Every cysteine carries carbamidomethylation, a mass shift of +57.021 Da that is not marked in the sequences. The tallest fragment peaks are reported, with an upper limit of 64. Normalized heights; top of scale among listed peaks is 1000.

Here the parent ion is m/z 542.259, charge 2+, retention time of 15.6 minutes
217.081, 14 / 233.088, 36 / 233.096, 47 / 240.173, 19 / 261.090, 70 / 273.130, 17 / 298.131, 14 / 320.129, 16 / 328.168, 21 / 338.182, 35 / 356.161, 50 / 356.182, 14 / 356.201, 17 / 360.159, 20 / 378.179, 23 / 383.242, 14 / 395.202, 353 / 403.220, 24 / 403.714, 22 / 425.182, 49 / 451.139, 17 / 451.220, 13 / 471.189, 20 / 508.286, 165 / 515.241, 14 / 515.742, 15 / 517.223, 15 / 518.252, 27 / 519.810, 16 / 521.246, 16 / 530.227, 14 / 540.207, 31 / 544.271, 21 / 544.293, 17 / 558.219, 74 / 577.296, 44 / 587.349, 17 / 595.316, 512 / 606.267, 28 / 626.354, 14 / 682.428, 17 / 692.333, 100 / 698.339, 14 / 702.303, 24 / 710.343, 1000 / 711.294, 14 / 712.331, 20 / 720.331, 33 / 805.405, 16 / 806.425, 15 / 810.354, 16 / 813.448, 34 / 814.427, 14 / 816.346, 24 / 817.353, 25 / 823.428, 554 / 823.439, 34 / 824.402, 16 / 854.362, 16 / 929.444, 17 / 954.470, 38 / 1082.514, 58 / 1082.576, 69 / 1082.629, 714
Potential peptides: {"EMLDSLGYR": "99%"}
Modified residues: none
Elemental formula: C46H74N12O16S
Matched intensity: 63%
Bond coverage: 7 of 8
Organism: Akkermansia muciniphila
Fragment matches: 233.10 = a2, 261.09 = b2, 338.18 = y2, 356.16 = b3-H2O, 360.16 = internal MLD, 378.18 = y3-NH3, 395.20 = y3, 471.19 = b4-H2O, 508.29 = y4, 558.22 = b5-H2O, 595.32 = y5, 692.33 = y6-H2O, 710.34 = y6, 823.43 = y7, 954.47 = y8

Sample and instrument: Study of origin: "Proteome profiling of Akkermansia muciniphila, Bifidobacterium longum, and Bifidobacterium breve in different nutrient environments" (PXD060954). The material is from Akkermansia muciniphila ATCC BAA-835. The sample: strain: ATCC BAA-835; treatment: monoculture; medium: BHI base medium; material: cell pellet; time: 24 h. Digestion of the proteins employed trypsin. Source instrument: timsTOF Pro.